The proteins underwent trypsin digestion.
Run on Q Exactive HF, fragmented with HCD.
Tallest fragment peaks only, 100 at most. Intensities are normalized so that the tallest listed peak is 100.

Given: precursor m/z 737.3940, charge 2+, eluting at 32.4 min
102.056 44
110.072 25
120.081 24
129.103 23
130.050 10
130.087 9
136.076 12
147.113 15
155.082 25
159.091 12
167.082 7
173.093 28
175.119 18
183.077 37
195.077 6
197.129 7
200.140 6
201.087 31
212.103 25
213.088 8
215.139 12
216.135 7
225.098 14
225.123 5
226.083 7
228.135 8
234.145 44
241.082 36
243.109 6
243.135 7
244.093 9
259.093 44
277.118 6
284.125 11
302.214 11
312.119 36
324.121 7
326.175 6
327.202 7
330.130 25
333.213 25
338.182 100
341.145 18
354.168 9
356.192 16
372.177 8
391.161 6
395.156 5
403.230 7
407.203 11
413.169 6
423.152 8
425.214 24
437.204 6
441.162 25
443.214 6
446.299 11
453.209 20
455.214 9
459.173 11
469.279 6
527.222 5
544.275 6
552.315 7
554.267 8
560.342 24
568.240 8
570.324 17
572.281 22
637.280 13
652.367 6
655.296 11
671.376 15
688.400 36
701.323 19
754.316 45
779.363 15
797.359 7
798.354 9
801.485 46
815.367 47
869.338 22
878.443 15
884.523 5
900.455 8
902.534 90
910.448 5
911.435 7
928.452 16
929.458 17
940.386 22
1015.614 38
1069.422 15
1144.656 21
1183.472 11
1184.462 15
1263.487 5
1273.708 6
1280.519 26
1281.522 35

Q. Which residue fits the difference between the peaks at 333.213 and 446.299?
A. A gap of 113.086 fits leucine or isoleucine (L/I), residue mass 113.084.

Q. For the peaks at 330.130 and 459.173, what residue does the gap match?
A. Gap 129.043: glutamate (E), residue mass 129.043.

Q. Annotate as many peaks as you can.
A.
147.113  y1
234.145  y2
333.213  y3
446.299  y4
560.342  y5
688.400  y6
801.485  y7
902.534  y8
1015.614  y9
1144.656  y10
1273.708  y11
201.087  b2
330.130  b3
459.173  b4
129.103  y1-H2O
130.087  y1-NH3
216.135  y2-H2O
671.376  y6-NH3
884.523  y8-H2O
183.077  b2-H2O
312.119  b3-H2O
441.162  b4-H2O
655.296  b6-H2O
102.056  a1
173.093  a2
327.202  internal NLV
354.168  internal EEL-H2O
356.192  internal LQN
372.177  internal EEL
443.214  internal AEEL
469.279  internal LQNL

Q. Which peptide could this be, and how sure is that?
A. Q[Deamidated]AEELTLQNLVSK
Match probability: 0.99

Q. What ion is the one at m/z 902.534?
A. The signal at m/z 902.534 corresponds to y8, namely the last 8 residues (TLQNLVSK), charge 1+.